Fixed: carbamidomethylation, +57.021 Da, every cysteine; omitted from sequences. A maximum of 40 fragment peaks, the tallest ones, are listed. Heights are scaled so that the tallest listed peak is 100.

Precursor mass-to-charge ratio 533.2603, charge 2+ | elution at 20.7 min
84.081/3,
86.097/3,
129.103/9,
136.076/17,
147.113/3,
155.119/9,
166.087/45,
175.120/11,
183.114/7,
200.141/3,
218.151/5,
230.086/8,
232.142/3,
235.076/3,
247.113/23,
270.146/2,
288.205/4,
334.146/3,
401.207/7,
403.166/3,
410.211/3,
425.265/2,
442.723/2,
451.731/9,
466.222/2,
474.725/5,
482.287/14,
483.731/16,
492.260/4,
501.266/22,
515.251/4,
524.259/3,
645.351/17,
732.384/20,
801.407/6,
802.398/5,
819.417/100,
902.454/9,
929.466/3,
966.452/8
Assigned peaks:
| m/z | ion |
|---|---|
| 175.120 | y1 +R |
| 288.205 | y2 +I |
| 425.265 | y3 +H |
| 482.287 | y4 +G |
| 645.351 | y5 +Y |
| 732.384 | y6 +S |
| 819.417 | y7 +S |
| 410.211 | y7++ |
| 966.452 | y8 +M(+15.99) |
| 483.731 | y8++ |
| 247.113 | b2 +VM(+15.99) |
| 334.146 | b3 +S |
| 801.407 | y7-H2O |
| 401.207 | y7-H2O++ |
| 902.454 | y8-CH4SO |
| 451.731 | y8-CH4SO++ |
| 474.725 | y8-H2O++ |
| 183.114 | b2-CH4SO |
| 270.146 | b3-CH4SO |
| 403.166 | b4-H2O |
| 501.266 | prec-CH4SO++ |
| 524.259 | prec-H2O++ |
| 235.076 | int(M(+15.99)S) |
| 86.097 | imm(L/I) |
| 136.076 | imm(Y) |
First choice: VM(+15.99)SSYGHIR
Probability: 99%
Alternatives: -
Modifications: oxidation on M2
Matched intensity: 74%
Bond coverage: 8 of 8
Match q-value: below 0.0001
Neutral mass: 1064.506 Da
Residues whose order the peaks leave open: none

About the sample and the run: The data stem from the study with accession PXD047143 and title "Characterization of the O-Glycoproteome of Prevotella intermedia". The biological source of the sample is Prevotella intermedia ATCC 25611 = DSM 20706. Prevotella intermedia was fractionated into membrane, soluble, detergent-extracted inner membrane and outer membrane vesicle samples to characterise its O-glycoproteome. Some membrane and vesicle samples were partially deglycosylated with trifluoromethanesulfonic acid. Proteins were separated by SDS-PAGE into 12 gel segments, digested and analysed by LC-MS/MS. Sample conditions: strain: ATCC 25611. The proteins underwent trypsin digestion. Spectra were acquired on Orbitrap Fusion Lumos.